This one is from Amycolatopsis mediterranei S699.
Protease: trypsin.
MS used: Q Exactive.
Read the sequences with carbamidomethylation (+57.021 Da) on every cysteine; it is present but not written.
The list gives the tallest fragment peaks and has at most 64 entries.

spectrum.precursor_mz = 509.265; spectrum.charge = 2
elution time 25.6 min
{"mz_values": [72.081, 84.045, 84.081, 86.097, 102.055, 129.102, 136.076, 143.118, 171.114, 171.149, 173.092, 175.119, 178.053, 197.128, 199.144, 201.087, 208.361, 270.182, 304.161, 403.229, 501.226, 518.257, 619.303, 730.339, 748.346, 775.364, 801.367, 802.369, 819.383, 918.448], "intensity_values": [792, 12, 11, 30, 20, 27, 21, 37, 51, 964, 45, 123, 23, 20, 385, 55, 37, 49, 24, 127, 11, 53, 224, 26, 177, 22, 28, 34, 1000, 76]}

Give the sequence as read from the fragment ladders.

The precursor ion (m/z 509.265, charge 2+) has a neutral mass of 1016.515 Da.

y series (read from the C-terminus; start 19.018, water plus a proton):
y1 175.119: +156.101 = R
y2 304.161: +129.042 = E
y3 403.229: +99.068 = V
y4 518.257: +115.028 = D
y5 619.303: +101.046 = T
y6 748.346: +129.043 = E
y7 819.383: +71.037 = A
y8 918.448: +99.065 = V
From the last y ion to the whole peptide (MH+): 99.07 = V

The b ions, taken from the N-terminus, build up from a proton (1.007):
b2 199.144: +198.137 = a mass that would fit V + V
b3 270.182: +71.038 = A

The sequence assigned to this spectrum is VVAETDVER, and its computed mass is 1016.514 Da.

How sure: very high
Marked peaks: 175.12 is y1 +R, 304.16 is y2 +E, 403.23 is y3 +V, 518.26 is y4 +D, 619.30 is y5 +T, 748.35 is y6 +E, 819.38 is y7 +A, 918.45 is y8 +V, 199.14 is b2 +VV, 270.18 is b3 +A, 501.23 is y4-NH3, 730.34 is y6-H2O, 801.37 is y7-H2O, 171.15 is a2, 143.12 is internal VA-CO, 171.11 is internal VA, 173.09 is internal AE-CO, 201.09 is internal AE, 72.08 is Imm-V, 84.05 is Imm-E-H2O, 102.06 is Imm-E